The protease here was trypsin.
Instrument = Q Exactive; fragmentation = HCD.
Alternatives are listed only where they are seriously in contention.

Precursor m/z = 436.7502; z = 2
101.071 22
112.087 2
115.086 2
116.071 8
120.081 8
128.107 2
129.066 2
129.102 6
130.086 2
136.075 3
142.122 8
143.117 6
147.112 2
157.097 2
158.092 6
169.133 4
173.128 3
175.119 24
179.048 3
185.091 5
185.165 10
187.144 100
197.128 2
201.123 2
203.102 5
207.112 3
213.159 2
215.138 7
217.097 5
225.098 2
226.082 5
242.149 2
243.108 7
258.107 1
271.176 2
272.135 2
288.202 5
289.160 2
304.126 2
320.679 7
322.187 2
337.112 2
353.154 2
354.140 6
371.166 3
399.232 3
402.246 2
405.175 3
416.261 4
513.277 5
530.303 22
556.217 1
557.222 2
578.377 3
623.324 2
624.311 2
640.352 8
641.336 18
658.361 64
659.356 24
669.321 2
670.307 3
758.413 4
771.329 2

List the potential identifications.
TIQNQLR
Conf.: high, 99%

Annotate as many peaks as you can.
101.071 (Q immonium); 112.087 (R-NH3 immonium); 158.092 (y1-NH3); 175.119 (y1); 187.144 (a2); 197.128 (b2-H2O); 215.138 (b2); 242.149 (internal IQ); 243.108 (internal QN); 271.176 (y2-NH3); 288.202 (y2); 371.166 (internal QNQ); 399.232 (y3-NH3); 416.261 (y3); 513.277 (y4-NH3); 530.303 (y4); 641.336 (y5-NH3); 658.361 (y5)